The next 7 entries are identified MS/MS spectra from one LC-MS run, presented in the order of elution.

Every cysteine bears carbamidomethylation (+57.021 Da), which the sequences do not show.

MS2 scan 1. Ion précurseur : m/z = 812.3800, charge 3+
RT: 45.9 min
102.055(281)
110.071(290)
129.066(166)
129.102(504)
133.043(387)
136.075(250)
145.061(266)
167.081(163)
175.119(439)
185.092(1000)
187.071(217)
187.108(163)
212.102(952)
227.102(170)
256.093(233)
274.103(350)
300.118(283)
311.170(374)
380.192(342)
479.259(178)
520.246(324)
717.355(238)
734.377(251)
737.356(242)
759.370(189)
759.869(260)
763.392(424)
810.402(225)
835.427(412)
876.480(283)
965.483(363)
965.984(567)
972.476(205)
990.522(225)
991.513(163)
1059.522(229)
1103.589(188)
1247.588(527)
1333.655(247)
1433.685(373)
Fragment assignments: {"175.119": "y1 +R", "520.246": "y6", "734.377": "y8 +TI", "835.427": "y9 +T", "972.476": "y10 +H", "1059.522": "y11 +S", "1247.588": "y13 +ST", "1433.685": "y15 +SV", "717.355": "y15²⁺", "810.402": "y17²⁺ +SV", "965.483": "y20²⁺ +PNV", "145.061": "b2 +SG", "274.103": "b3 +E", "256.093": "b3-H2O", "311.170": "internal PNV", "102.055": "imm E", "110.071": "imm H", "133.043": "imm C(cam)", "965.984": "y20²⁺ isotope"}
Proposed peptide: SGECAPNVSVSVSTSHTTISGGGSR isolated at M+1
Reliability: 90%
Molecular formula: C96H160N32O40S | Protein's organism: Homo sapiens

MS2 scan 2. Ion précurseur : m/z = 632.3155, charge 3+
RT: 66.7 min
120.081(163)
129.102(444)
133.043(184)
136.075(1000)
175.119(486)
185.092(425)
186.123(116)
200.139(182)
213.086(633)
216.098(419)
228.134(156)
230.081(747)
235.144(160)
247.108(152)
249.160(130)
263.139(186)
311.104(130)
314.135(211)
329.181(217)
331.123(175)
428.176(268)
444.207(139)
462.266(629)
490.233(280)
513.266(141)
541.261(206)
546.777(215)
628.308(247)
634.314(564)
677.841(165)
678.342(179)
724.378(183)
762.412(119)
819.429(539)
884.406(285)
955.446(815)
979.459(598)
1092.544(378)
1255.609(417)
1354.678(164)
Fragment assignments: {"175.119": "y1 +R", "462.266": "y4 +SSI", "634.314": "y6 +GD", "762.412": "y7 +K", "819.429": "y8 +G", "979.459": "y9 +C", "490.233": "y9²⁺", "1092.544": "y10 +L", "546.777": "y10²⁺", "1255.609": "y11 +Y", "628.308": "y11²⁺", "1354.678": "y12 +V", "677.841": "y12²⁺", "213.086": "b2 +PD", "314.135": "b3 +T", "428.176": "b4 +N", "541.261": "b5 +I", "185.092": "a2", "513.266": "a5", "186.123": "internal GK", "200.139": "internal NI-CO", "216.098": "internal TN", "228.134": "internal NI", "235.144": "internal VY-CO", "263.139": "internal VY", "329.181": "internal TNI", "331.123": "internal DTN", "444.207": "internal DTNI", "133.043": "imm C(cam)", "136.075": "imm Y", "678.342": "y12²⁺ isotope"}
Proposed peptide: PDTNIVYLCGKGDSSIR
Reliability: 99%
Molecular formula: C80H131N23O28S | Protein's organism: Homo sapiens

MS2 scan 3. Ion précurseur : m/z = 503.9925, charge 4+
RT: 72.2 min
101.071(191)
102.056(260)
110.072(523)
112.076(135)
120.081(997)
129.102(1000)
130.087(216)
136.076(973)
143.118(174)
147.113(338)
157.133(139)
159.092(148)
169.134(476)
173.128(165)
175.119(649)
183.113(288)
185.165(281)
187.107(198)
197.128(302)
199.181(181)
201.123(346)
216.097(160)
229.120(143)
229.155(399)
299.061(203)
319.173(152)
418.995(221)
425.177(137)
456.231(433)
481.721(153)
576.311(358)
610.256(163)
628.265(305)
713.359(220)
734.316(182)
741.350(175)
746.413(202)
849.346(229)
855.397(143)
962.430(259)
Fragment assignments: {"175.119": "y1 +R", "319.173": "y3 +GS", "456.231": "y4 +H", "734.316": "y6 +YD", "849.346": "y7 +D", "425.177": "y7²⁺", "962.430": "y8 +L", "481.721": "y8²⁺", "628.265": "b6", "741.350": "b7 +L", "855.397": "b8 +N", "610.256": "b6-H2O", "713.359": "a7", "110.072": "imm H", "136.076": "imm Y"}
Proposed peptide: DDRGPSLNPVLDYDHGSR
Reliability: 99%
Molecular formula: C84H129N27O31 | Protein's organism: Homo sapiens

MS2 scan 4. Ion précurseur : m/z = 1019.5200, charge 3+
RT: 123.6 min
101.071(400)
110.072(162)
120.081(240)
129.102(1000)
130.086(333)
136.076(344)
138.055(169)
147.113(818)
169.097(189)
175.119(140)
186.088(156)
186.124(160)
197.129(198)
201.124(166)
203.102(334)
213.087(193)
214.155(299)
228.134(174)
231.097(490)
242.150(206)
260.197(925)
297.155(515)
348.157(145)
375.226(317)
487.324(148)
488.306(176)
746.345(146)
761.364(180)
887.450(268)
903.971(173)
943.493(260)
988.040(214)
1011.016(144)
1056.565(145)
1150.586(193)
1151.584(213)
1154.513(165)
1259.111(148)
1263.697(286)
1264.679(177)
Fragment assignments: {"147.113": "y1 +K", "260.197": "y2 +I", "375.226": "y3 +D", "488.306": "y4 +L", "1150.586": "y9", "1263.697": "y10 +L", "903.971": "y15²⁺", "129.102": "y1-H2O", "130.086": "y1-NH3", "231.097": "a2", "101.071": "imm Q", "110.072": "imm H", "136.076": "imm Y", "1151.584": "y9 isotope"}
Proposed peptide: EEQLHQVRTETEGQKLEYEQLLDIK
Reliability: 90%
Molecular formula: C132H214N36O47

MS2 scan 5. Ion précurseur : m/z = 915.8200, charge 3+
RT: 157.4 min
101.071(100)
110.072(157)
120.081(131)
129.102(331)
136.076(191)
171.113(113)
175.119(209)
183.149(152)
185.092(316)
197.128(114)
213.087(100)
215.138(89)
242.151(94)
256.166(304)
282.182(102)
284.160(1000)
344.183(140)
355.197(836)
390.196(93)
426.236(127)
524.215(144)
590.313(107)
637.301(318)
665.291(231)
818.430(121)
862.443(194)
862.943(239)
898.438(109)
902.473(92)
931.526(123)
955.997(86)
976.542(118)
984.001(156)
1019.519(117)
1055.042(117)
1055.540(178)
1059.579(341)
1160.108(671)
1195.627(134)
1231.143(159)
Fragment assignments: {"175.119": "y1 +R", "984.001": "y21²⁺", "1019.519": "y22²⁺ +A", "1055.042": "y23²⁺ +A", "1160.108": "y25²⁺ +PL", "1195.627": "y26²⁺ +A", "1231.143": "y27²⁺ +A", "976.542": "y10-NH3", "242.151": "internal AVA", "256.166": "internal LAA", "282.182": "internal APL", "284.160": "internal SVP", "355.197": "internal SPGL", "1055.540": "y23²⁺ isotope"}
Proposed peptide: (carb)-AAVAAPLAAGGEEAAATTSVPGSPGLPGRR
Reliability: 90%
Molecular formula: C116H193N37O40 | Protein's organism: Homo sapiens

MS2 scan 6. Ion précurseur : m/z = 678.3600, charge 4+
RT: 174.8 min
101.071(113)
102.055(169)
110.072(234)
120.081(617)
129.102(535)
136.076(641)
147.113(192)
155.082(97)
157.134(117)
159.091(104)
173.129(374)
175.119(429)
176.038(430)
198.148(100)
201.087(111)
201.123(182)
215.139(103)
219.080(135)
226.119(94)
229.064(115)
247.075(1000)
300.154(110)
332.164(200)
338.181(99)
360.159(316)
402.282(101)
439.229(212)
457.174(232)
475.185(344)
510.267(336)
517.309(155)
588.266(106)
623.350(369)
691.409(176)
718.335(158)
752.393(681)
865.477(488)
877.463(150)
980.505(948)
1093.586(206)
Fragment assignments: {"175.119": "y1 +R", "338.181": "y2 +Y", "439.229": "y3 +T", "510.267": "y4 +A", "623.350": "y5 +I", "752.393": "y6 +E", "865.477": "y7 +I", "980.505": "y8 +D", "1093.586": "y9 +L", "129.102": "a1", "300.154": "internal ALD", "101.071": "imm Q", "102.055": "imm E", "136.076": "imm Y"}
Proposed peptide: (carb)-LREYQDLLNVKMALDIEIATYR
Reliability: 90%
Molecular formula: C120H196N32O37S | Protein's organism: Homo sapiens

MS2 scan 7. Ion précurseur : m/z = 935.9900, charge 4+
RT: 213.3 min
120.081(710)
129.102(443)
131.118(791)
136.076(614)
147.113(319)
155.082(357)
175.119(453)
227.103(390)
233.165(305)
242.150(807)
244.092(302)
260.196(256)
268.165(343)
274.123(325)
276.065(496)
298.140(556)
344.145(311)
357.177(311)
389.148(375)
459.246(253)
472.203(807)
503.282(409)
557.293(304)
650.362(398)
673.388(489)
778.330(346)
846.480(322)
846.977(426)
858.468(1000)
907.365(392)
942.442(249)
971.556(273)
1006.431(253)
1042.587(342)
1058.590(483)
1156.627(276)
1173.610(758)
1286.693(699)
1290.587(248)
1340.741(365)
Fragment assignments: {"147.113": "y1 +K", "260.196": "y2 +L", "503.282": "y4 +NE", "673.388": "y6 +GI", "858.468": "y8 +GQ", "971.556": "y9 +L", "1058.590": "y10 +S", "1173.610": "y11 +D", "1286.693": "y12 +L", "129.102": "y1-H2O", "344.145": "internal DDI", "357.177": "internal LQD", "472.203": "internal LQDD", "120.081": "imm F"}
Proposed peptide: (ac)-GTFLMSVGDEKDILPPKLQDDILDSLGQGINELK
Reliability: 90%
Molecular formula: C165H270N40O56S | Protein's organism: Homo sapiens

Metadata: The sample derives from Homo sapiens. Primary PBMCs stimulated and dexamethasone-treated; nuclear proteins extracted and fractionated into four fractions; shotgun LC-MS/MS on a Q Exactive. Conditions of this sample: material: peripheral blood mononuclear cells; treatment: inflammatory stimulation plus dexamethasone; extract: nuclear proteins; method: Q Exactive LC-MS/MS. Ions fragmented via HCD.